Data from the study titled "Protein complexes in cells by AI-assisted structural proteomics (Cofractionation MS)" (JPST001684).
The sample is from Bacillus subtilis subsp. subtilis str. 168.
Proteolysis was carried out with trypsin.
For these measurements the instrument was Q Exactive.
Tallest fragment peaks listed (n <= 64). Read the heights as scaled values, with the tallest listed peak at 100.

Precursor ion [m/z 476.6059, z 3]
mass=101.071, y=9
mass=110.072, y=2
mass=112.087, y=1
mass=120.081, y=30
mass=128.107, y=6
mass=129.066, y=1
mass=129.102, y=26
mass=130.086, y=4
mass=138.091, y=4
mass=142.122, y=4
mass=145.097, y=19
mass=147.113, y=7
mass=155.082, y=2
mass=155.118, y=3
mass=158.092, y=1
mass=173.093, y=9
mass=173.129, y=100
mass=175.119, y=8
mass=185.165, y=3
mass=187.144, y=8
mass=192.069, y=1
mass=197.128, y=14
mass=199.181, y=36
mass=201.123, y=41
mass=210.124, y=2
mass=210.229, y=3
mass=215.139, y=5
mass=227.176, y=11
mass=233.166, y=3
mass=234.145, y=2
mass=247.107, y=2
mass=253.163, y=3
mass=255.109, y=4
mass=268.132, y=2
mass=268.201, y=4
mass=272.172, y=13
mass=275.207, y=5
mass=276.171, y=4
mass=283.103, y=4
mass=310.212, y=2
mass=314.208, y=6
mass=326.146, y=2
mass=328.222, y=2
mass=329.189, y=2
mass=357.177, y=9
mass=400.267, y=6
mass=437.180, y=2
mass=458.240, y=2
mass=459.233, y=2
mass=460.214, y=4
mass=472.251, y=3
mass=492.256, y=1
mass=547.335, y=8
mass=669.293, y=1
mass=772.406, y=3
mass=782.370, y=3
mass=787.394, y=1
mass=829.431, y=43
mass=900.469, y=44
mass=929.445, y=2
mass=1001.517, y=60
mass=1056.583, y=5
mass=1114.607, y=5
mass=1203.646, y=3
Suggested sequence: TVIITAGN(-nh3)GAFKPR
Certainty: 70%
Also possible: none
Peak annotations:
- 101.071: internal AG-CO
- 112.087: imm(R-NH3)
- 120.081: imm(F)
- 129.066: internal AG
- 145.097: internal TA-CO
- 155.082: internal TA-H2O
- 158.092: y1-NH3
- 173.093: internal TA
- 173.129: a2
- 175.119: y1
- 187.144: internal IT-CO
- 197.128: internal IT-H2O
- 199.181: internal II-CO
- 201.123: b2
- 215.139: internal IT
- 227.176: internal II
- 272.172: y2
- 276.171: internal FK
- 283.103: internal AGN(-nh3)G
- 310.212: internal IIT-H2O
- 314.208: b3
- 328.222: internal IIT
- 400.267: y3
- 492.256: y10-H2O²⁺
- 547.335: y4
- 772.406: y7
- 829.431: y8
- 900.469: y9
- 1001.517: y10
- 1114.607: y11